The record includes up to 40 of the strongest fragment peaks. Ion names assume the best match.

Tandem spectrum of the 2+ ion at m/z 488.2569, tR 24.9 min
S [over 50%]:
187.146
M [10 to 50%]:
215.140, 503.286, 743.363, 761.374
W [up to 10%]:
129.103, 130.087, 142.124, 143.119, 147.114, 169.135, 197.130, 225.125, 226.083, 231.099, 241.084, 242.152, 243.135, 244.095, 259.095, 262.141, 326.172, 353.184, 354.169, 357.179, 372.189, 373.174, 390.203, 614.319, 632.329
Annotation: 147.114 -> y1 +K; 262.141 -> y2 +N(deam); 390.203 -> y3 +Q; 503.286 -> y4 +L; 632.329 -> y5 +E; 761.374 -> y6 +E; 215.140 -> b2 +TI; 129.103 -> y1-H2O; 130.087 -> y1-NH3; 372.189 -> y3-H2O; 373.174 -> y3-NH3; 614.319 -> y5-H2O; 743.363 -> y6-H2O; 197.130 -> b2-H2O; 326.172 -> b3-H2O; 187.146 -> a2; 225.125 -> int IE-H2O; 231.099 -> int EE-CO; 241.084 -> int EE-H2O; 242.152 -> int LQ; 243.135 -> int IE; 244.095 -> int QN(deam); 259.095 -> int EE; 357.179 -> int LQN(deam)
Call: TIEELQN(deam)K
Certainty: high, 98%
Not ruled out: nothing close
Modifications: deamidation on N7
Formula: C41H70N10O17
Calculated mass: 974.4920 Da
Mass error: +7.4 ppm
Matched intensity: 93%
Cleavages seen: 6 of 7
Taxon: Homo sapiens

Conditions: Species of origin: Homo sapiens. Digestion: trypsin. Fragmentation type: HCD.